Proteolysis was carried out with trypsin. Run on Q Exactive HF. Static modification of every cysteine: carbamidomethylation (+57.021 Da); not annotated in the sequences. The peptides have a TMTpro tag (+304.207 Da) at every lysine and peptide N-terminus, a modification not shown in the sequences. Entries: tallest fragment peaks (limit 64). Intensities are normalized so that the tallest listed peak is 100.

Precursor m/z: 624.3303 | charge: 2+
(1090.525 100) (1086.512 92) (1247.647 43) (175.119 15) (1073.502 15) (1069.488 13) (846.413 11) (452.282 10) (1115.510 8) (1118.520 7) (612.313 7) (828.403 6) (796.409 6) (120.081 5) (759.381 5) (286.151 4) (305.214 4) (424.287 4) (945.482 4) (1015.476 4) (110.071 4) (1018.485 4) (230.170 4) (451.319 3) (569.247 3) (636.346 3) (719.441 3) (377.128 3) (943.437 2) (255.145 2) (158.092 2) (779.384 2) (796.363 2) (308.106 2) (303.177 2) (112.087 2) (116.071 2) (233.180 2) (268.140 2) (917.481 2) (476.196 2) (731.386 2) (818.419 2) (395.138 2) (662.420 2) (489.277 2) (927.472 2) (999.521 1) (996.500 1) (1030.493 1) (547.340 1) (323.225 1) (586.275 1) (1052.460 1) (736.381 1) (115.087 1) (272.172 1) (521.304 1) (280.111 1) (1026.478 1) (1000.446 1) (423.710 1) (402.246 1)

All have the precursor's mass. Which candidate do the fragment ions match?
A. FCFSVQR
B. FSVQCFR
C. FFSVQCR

Candidate A.

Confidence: 99%
Identified fragments:
mz,ion
112.087,imm. R-17
120.081,imm. F
158.092,y1-17
175.119,y1
286.151,y2-17
303.177,y2
305.214,cleaved tag
402.246,y3
424.287,a1
452.282,b1
489.277,y4
612.313,b2
636.346,y5
731.386,a3
759.381,b3
818.419,a4
828.403,b4-18
846.413,b4
917.481,a5
927.472,b5-18
945.482,b5
1247.647,p
Another precursor seems to contribute: FPLGPCPR (2+, m/z 624.35): y2 272.172, y5 586.275, b3 662.420, b4 719.441, y7 796.409